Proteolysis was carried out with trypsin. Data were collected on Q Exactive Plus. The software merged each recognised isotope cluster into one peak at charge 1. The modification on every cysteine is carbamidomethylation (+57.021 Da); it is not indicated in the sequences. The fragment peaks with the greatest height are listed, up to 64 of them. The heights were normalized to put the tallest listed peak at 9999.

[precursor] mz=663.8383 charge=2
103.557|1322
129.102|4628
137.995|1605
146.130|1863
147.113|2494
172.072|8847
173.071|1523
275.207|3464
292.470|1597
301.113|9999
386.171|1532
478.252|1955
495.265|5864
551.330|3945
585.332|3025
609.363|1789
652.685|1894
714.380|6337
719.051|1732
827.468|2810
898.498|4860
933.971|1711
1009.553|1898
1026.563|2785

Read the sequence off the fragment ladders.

In neutral form, the 2+ precursor at m/z 663.8383 has a mass of 1325.662 Da.

y fragments, read from the C-terminus, starting with one water and one proton (19.018):
y1 147.113: +128.095 = K
y2 275.207: +128.094 = K
y4 585.332: +310.125 = a gap that could be F + Y
y5 714.380: +129.048 = E
y6 827.468: +113.088 = L/I
y7 898.498: +71.030 = A
y8 1026.563: +128.065 = Q
Subtract the last y ion from the whole peptide (MH+): 300.11 = a gap that could be H + Y, or N + W

b ladder from the N-terminus, baseline proton = 1.007:
b2 172.072: +171.065 = a gap that could be G + N
b3 301.113: +129.041 = E

The steps fix [gap 171.065]EQALE[gap 310.125]KK, where a mass stands for residues that they leave open. Leu and Ile weigh the same, so both are written L.

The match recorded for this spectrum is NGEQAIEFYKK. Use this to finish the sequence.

NG accounts for the 171.065 gap (calc. 171.064).
FY accounts for the 310.125 gap (calc. 310.132).
Peptide mass: 1325.662 Da (calculated).

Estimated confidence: 99%
Peaks accounted for: 147.113: y1 +K, 275.207: y2 +K, 585.332: y4 +FY, 714.380: y5 +E, 827.468: y6 +I, 898.498: y7 +A, 1026.563: y8 +Q, 172.072: b2 +NG, 301.113: b3 +E, 129.102: y1-18